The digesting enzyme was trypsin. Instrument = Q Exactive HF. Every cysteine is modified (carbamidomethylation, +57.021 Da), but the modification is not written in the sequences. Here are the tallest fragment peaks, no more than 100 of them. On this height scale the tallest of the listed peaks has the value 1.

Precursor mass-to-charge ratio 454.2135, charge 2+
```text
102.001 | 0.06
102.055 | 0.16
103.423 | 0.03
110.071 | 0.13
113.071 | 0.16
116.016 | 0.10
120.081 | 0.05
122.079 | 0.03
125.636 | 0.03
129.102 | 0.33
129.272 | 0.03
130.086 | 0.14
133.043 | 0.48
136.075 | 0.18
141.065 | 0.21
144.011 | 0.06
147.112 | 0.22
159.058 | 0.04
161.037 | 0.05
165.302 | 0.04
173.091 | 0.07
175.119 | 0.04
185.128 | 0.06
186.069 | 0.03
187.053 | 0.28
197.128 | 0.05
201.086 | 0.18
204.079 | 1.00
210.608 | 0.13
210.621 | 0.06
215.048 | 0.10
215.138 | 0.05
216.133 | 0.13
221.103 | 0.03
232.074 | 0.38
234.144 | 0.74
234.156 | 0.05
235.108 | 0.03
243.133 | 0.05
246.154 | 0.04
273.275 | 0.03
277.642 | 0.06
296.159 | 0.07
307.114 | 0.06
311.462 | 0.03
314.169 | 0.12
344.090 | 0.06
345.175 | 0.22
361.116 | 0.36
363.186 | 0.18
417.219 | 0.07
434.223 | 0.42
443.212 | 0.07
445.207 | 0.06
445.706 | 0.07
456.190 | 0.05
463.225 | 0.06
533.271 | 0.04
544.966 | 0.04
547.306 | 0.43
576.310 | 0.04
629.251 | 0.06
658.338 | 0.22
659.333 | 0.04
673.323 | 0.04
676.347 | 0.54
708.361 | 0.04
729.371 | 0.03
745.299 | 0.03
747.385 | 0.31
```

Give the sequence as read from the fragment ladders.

The precursor at m/z 454.2135, charge 2+, has a neutral mass of 906.412 Da.

Here is the y series, read from the C-terminus and starting from water plus a proton (19.018):
y1 147.112: +128.094 = K
y2 234.144: +87.032 = S
y3 363.186: +129.042 = E
y4 434.223: +71.037 = A
y5 547.306: +113.083 = L/I
y6 676.347: +129.041 = E
y7 747.385: +71.038 = A
From the last y ion to the intact peptide (MH+): 160.03 = C(+57.02)

b ladder, read from the N-terminal end, beginning with a proton (1.007):
b2 232.074: +231.067 = possibly A + C(+57.02) (order not shown)
b3 361.116: +129.042 = E

Peptide match CAELAESK; calc. mass 906.412 Da. These steps cannot tell L from I.

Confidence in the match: 0.99
Fragment assignments:
* 102.055 = imm(E)
* 129.102 = y(1)-H2O
* 130.086 = y(1)-NH3
* 133.043 = a(1)
* 147.112 = y(1)
* 173.091 = internal AE-CO
* 185.128 = internal LA
* 201.086 = internal AE
* 204.079 = a(2)
* 215.138 = internal EL-CO
* 216.133 = y(2)-H2O
* 232.074 = b(2)
* 234.144 = y(2)
* 243.133 = internal EL
* 296.159 = internal AEL-H2O
* 314.169 = internal AEL
* 345.175 = y(3)-H2O
* 361.116 = b(3)
* 363.186 = y(3)
* 434.223 = y(4)
* 443.212 = internal ELAE
* 445.207 = precursor-H2O++
* 456.190 = b(4)-H2O
* 547.306 = y(5)
* 658.338 = y(6)-H2O
* 676.347 = y(6)
* 729.371 = y(7)-H2O
* 747.385 = y(7)